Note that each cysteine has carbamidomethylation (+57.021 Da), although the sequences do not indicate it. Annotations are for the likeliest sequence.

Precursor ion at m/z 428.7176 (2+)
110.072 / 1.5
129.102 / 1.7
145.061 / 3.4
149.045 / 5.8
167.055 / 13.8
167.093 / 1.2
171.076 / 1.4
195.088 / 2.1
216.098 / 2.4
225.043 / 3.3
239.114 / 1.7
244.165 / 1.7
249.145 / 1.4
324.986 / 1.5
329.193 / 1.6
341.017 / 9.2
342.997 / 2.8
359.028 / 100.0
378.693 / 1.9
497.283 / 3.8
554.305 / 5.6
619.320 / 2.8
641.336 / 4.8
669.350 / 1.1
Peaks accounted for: 554.305 -> y4; 641.336 -> y5 +S; 145.061 -> b1 +(+43.01)-T; 216.098 -> b2 +A; 110.072 -> immonium H
Best candidate: (+43.01)-TASEIHR (prob. 0.40); other (prob. 0.60)
Precursor neutral mass: 855.421 Da

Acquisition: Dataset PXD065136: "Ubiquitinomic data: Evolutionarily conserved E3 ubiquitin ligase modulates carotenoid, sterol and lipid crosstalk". The sample was taken from Phaffia rhodozyma. The study asks how the E3 ubiquitin ligase PTR1 regulates carotenoid, sterol and lipid metabolism in the astaxanthin-producing yeast Xanthophyllomyces dendrorhous. Ubiquitinated peptides from wild-type strain CBS 6938 cells were compared with those from a PTR1-disrupted mutant. The sample: strain: CBS 6938; genotype: wild type; material: cells; time: 12 h culture; extract: K-ε-GG ubiquitin remnant peptide enrichment. Proteolysis: trypsin. Acquisition: HCD on Q Exactive HF-X.